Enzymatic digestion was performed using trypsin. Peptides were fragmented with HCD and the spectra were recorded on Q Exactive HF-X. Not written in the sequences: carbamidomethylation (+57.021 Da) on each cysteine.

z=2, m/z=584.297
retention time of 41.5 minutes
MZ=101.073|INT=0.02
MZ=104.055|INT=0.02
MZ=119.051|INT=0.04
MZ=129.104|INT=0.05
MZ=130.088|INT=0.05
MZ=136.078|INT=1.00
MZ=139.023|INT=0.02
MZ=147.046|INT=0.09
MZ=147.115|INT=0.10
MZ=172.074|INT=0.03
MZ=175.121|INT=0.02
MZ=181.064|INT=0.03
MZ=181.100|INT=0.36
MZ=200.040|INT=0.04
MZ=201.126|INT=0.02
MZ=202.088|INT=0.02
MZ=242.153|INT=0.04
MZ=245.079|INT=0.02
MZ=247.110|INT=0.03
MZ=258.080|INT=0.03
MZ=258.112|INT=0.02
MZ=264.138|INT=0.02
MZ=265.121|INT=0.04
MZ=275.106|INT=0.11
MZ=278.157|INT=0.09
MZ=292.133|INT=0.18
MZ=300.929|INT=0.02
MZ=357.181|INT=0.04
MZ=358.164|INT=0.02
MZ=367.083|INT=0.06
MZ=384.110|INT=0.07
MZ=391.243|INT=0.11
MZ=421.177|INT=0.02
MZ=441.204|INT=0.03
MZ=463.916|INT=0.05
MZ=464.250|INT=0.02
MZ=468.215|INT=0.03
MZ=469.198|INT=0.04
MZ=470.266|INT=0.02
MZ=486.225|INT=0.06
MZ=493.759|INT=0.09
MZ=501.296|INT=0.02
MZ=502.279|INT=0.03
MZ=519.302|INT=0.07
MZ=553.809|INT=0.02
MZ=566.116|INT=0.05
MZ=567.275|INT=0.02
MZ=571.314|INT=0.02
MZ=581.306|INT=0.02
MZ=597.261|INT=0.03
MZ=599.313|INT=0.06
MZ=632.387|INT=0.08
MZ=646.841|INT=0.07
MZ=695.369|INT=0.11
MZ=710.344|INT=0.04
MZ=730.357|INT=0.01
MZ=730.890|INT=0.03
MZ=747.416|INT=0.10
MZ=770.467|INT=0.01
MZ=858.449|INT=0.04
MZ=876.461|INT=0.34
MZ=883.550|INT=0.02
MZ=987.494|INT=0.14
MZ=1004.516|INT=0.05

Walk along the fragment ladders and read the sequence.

The neutral mass calculated from the precursor m/z 584.297 and charge 2+ is 1166.579 Da.

The y series is read from the C-terminus and starts from water plus a proton (19.018):
y1 147.115: +128.097 = K
y2 278.157: +131.042 = M
y3 391.243: +113.086 = L/I
y4 519.302: +128.059 = Q
y5 632.387: +113.085 = L/I
y6 747.416: +115.029 = D
y7 876.461: +129.045 = E
y8 1004.516: +128.055 = Q
MH+ exceeds the last y ion by 163.07, corresponding to Y

b series read N-terminus first; origin at a proton (1.007):
b2 292.133: +291.126 = perhaps Q + Y (order unknown)
b3 421.177: +129.044 = E

Peptide: YQEDIQLMK | calculated mass: 1166.564 Da. The masses do not tell L from I, so that choice is not read from the ladders.

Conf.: 0.99
Fragment assignments:
y1: 147.115
y2: 278.157
y3: 391.243
y4: 519.302
y5: 632.387
y6: 747.416
y7: 876.461
y8: 1004.516
b2: 292.133
b3: 421.177
y1-H2O: 129.104
y1-NH3: 130.088
y4-H2O: 501.296
y4-NH3: 502.279
y7-H2O: 858.449
y8-NH3: 987.494
y8-H2O++: 493.759
b2-NH3: 275.106
a2: 264.138
int(IQ): 242.153
int(ED): 245.079
int(QE): 258.112
int(DIQ): 357.181
int(EDI): 358.164
int(DIQL): 470.266
int(QEDI): 486.225
immonium Q: 101.073
immonium M: 104.055
immonium Y: 136.078